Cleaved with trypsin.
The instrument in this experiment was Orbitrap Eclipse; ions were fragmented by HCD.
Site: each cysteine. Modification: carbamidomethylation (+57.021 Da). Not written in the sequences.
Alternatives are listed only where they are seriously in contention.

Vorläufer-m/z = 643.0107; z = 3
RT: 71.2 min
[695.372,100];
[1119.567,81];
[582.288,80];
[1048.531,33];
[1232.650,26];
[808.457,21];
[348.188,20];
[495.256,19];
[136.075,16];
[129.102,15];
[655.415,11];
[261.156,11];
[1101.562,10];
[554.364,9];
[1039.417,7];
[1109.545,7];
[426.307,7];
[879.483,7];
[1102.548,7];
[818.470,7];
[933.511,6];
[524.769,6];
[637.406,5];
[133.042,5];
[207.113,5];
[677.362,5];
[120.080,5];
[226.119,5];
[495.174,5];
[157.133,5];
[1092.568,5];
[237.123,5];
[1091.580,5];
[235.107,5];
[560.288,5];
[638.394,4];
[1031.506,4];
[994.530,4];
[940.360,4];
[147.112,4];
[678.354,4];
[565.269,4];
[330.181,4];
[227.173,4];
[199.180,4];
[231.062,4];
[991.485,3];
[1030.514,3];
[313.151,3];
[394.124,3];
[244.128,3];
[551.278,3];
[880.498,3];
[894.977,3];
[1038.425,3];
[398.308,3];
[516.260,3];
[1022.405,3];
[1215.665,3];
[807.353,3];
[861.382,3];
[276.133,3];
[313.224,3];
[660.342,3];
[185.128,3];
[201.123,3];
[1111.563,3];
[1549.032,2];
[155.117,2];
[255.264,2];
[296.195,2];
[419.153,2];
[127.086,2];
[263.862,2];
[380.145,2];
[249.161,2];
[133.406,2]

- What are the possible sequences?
  1. KLALQTYDDAILSFSNK | firm, 99%

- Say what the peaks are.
  147.112: y1; 261.156: y2; 348.188: y3; 495.256: y4; 582.288: y5; 695.372: y6; 808.457: y7; 1109.545: y10; 313.224: b3; 426.307: b4; 554.364: b5; 655.415: b6; 818.470: b7; 933.511: b8; 1048.531: b9; 524.769: b9(2+); 1119.567: b10; 560.288: b10(2+); 1232.650: b11; 129.102: y1-H2O; 244.128: y2-NH3; 330.181: y3-H2O; 677.362: y6-H2O; 296.195: b3-NH3; 637.406: b6-H2O; 1030.514: b9-H2O; 1031.506: b9-NH3; 516.260: b9-NH3(2+); 1101.562: b10-H2O; 1102.548: b10-NH3; 551.278: b10-H2O(2+); 1091.580: a10; 157.133: internal LA-CO; 185.128: internal LA; 199.180: internal IL-CO; 201.123: internal LS; 207.113: internal SF-CO; 227.173: internal IL; 231.062: internal DD; 235.107: internal SF; 380.145: internal TYD; 394.124: internal YDD; 495.174: internal TYDD; 120.080: immonium F; 136.075: immonium Y

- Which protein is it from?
  Alpha-mannosidase (A0A0K2U4U2), residues 809 to 825; number of other genes with the same peptide: 1.

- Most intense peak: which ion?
  Peak at m/z 695.372, assigned y6: the last 6 residues (LSFSNK), charge 1+.

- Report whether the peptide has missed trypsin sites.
  The sequence shows 1: after K1.

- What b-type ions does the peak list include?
  b3, b4, b5, b6, b7, b8, b9, b10 and b11.